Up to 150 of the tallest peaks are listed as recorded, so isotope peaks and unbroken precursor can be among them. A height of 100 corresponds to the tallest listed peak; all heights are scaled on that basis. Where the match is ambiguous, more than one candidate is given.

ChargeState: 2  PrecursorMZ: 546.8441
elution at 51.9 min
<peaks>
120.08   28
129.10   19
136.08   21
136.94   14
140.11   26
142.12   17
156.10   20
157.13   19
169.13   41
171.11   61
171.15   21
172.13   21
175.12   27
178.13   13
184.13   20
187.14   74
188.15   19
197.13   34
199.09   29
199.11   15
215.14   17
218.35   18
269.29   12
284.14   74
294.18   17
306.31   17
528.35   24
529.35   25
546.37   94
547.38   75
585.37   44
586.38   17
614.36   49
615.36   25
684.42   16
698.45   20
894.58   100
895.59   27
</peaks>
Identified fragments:
y_1: 175.12
y_5: 585.37
y_6: 698.45
y_8: 894.58
b_2: 199.11
a_2: 171.11
int. PPV: 294.18
y_5 M+1: 586.38
Proposed peptide: TPPVLPLTVR
Match probability: 75%
Also possible: none of these (prob. 25%)

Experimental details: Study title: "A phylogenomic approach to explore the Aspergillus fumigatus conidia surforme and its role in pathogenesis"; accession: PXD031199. Recorded for this sample: material: conidial surface peptides (trypsin shaving); medium: potato dextrose agar. The peptides result from digestion with trypsin. Acquired on Q Exactive HF.